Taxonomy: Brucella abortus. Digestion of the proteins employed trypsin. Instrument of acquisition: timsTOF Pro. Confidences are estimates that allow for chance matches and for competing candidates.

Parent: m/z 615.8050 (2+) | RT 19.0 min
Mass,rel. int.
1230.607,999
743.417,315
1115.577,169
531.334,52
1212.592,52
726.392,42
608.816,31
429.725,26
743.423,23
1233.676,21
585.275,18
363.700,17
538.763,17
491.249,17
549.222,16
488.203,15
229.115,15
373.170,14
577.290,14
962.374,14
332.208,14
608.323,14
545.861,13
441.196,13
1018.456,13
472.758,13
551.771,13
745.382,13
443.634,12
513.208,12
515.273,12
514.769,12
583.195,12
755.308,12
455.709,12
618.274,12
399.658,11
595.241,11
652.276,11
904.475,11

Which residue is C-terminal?
That is arginine (R).

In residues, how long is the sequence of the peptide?
A total of 11 residues.

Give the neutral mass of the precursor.
1229.595 Da [(m/z − 1.00728) × 2].

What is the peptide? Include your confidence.
- DSGLDPDSIRR, probability 99%

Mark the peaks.
y4 531.334, y6 743.417, y7^2+ 429.725, y9^2+ 514.769, y10 1115.577, b4 373.170, b5 488.203, y6-NH3 726.392, y6-NH3^2+ 363.700, parent 1230.607, internal LDPD 441.196, y9^2+ iso1 515.273

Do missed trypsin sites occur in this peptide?
Missed cleavages: 1; C-terminal to R10.

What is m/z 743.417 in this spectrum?
The ion at m/z 743.417 is y6, corresponding to the last 6 residues (PDSIRR), charge 1+.

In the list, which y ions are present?
y4, y6, y7, y9 and y10.